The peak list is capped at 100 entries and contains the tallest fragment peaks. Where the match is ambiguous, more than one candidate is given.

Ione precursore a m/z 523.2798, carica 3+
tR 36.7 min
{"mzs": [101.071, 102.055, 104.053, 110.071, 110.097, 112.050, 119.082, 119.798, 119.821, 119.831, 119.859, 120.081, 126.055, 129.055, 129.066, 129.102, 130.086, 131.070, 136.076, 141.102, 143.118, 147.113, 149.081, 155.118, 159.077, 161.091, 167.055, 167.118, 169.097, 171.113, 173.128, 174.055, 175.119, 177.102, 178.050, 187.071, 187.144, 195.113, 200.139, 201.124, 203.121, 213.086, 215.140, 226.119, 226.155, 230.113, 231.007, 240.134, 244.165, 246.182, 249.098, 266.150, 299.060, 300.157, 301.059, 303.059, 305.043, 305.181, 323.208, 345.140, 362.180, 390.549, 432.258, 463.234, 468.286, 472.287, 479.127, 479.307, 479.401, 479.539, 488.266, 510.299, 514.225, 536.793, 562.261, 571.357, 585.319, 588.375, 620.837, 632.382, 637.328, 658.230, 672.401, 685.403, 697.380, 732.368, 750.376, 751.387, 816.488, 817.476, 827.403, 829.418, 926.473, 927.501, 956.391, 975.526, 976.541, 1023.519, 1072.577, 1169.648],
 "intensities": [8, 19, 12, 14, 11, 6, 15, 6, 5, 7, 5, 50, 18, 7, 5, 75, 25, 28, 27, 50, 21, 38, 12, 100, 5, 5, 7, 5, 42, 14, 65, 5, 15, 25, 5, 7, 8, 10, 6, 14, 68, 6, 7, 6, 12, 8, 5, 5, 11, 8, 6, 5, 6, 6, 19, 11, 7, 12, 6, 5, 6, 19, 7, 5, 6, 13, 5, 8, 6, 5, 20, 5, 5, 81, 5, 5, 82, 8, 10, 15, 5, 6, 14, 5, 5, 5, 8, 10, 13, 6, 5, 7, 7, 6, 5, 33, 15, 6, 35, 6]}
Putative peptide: VMPAPPPKENAW(kyn)VK
Posterior probability: 55%
Other contenders: none
Matched peaks:
imm E 102.055
imm M 104.053
y1-H2O 129.102
y1-NH3 130.086
y1 147.113
a2 203.121
y2 246.182
int. PAP 266.150
int. PPK 323.208
y8^2 488.266
y9^2 536.793
y10^2 585.319
y11^2 620.837
int. PPKENA 637.328
y6-H2O 732.368
y6 750.376
y8 975.526
y9 1072.577

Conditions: Sample species: Homo sapiens. Peptides were generated by digestion with trypsin. Note that the data were acquired on Q Exactive with HCD fragmentation.